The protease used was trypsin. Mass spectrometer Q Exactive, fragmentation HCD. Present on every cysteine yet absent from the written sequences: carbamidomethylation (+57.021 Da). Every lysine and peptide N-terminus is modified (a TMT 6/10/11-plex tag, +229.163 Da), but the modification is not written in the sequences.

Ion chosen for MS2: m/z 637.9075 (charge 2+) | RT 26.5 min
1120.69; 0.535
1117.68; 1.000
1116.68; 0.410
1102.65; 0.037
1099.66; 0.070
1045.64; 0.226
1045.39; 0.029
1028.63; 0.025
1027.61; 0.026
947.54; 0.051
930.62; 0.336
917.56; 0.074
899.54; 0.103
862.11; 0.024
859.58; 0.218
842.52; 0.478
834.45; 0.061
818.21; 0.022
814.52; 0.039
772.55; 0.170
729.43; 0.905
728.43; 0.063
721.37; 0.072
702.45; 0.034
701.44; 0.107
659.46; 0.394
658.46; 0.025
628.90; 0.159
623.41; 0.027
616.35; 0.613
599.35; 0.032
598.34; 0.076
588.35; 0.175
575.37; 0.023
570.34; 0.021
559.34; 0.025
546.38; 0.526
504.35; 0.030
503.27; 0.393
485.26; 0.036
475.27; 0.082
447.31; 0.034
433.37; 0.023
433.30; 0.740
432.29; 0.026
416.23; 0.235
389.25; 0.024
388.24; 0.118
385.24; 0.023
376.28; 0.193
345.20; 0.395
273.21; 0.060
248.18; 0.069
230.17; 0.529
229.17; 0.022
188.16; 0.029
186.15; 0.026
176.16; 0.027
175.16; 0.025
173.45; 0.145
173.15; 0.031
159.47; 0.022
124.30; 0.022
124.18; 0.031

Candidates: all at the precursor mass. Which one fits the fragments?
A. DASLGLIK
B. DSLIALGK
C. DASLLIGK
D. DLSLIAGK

Answer: C
Looking at matched b and y ions, we get 10 for A, 8 for B, 14 for C and 6 for D.

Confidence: firm
Ion assignments: 230.17: tag ion, 345.20: b1, 376.28: y1, 385.24: internal ASLL, 388.24: a2, 416.23: b2, 433.30: y2, 475.27: a3, 485.26: b3-H2O, 503.27: b3, 546.38: y3, 588.35: a4, 598.34: b4-H2O, 616.35: b4, 628.90: prec-H2O²⁺, 659.46: y4, 701.44: a5, 729.43: b5, 772.55: y5, 814.52: a6, 842.52: b6, 859.58: y6, 899.54: b7, 930.62: y7